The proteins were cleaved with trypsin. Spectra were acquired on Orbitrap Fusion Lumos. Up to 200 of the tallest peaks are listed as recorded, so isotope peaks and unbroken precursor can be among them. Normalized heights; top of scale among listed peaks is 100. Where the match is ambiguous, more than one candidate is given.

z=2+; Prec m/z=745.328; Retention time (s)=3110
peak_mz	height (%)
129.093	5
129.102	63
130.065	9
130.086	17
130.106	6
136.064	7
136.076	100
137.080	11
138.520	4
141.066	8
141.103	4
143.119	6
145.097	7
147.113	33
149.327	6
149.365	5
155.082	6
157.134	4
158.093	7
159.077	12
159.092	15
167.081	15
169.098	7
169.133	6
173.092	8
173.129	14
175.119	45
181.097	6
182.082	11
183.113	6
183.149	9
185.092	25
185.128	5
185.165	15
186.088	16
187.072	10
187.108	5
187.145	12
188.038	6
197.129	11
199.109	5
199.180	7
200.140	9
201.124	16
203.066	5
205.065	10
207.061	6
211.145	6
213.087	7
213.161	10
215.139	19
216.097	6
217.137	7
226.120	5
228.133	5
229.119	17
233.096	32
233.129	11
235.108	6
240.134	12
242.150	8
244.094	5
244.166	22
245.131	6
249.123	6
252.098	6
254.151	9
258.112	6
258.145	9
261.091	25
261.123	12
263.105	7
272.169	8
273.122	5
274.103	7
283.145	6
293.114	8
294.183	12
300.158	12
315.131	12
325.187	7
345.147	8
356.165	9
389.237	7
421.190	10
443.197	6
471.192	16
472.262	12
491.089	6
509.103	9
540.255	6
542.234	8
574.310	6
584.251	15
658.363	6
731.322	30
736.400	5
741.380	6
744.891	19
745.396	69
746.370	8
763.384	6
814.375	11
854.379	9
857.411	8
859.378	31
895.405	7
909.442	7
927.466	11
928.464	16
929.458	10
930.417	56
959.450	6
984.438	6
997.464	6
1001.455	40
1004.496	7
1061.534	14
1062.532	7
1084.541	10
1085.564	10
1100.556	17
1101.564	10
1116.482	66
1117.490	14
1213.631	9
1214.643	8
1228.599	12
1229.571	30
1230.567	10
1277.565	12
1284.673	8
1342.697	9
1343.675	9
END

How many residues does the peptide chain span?
Peptide length = 12 residues.

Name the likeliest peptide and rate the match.
EMLDAAQFYMN(+0.98)R (99%)

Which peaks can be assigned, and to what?
imm(Y) (136.08) | imm(Y) M+1 (137.08) | y1-NH3 (158.09) | y1 (175.12) | a2 (233.10) | b2 (261.09) | y2-NH3 (273.12) | internal-LDA (300.16) | b3-H2O (356.17) | y3 (421.19) | b4-H2O (471.19) | b5-H2O (542.23) | y4 (584.25) | y5 (731.32) | y6 (859.38) | y7 (930.42) | y8-NH3 (984.44) | y8 (1001.46) | y9 (1116.48) | y9 M+1 (1117.49) | y10 (1229.57) | y10 M+1 (1230.57)

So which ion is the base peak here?
At m/z 136.076: imm(Y), corresponding to the immonium ion of tyrosine.